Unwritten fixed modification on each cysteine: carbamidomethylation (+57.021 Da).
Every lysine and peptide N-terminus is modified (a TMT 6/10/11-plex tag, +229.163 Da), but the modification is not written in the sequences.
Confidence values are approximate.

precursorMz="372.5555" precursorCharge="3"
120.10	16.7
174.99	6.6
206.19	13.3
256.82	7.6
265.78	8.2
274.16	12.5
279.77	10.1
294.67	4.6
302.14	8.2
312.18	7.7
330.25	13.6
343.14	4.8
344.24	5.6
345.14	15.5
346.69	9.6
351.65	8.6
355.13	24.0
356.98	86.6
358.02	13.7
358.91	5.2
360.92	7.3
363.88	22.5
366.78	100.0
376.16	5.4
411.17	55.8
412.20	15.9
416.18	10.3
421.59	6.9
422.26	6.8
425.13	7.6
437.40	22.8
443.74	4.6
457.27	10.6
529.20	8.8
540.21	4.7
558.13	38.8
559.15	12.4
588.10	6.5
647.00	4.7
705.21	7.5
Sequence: LNTFHVR
Probability correct: 99%
Next best: none
Modifications: only the fixed ones | Chemical formula: C48[13C]4H83N14[15N]O12 | Calculated monoisotopic mass: 1114.6450 Da | Error: -0.3 ppm | Bond coverage: 6 of 6 | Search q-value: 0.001
Fragment annotation: {"366.78": "precursor-H2O+++", "411.17": "y3", "558.13": "y4", "120.10": "immonium F", "412.20": "y3 isotope", "330.25": "y5++", "206.19": "y3++", "274.16": "y2", "559.15": "y4 isotope", "457.27": "b2", "279.77": "y4++", "705.21": "b4", "421.59": "b5++", "174.99": "y1", "344.24": "b4-H2O++", "343.14": "b1"}

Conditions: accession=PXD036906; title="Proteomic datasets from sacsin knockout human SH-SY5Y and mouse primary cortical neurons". Source organism: Mus musculus. The protease used was trypsin. Fragmentation = CID. Fragment tolerance: 0.5 m/z.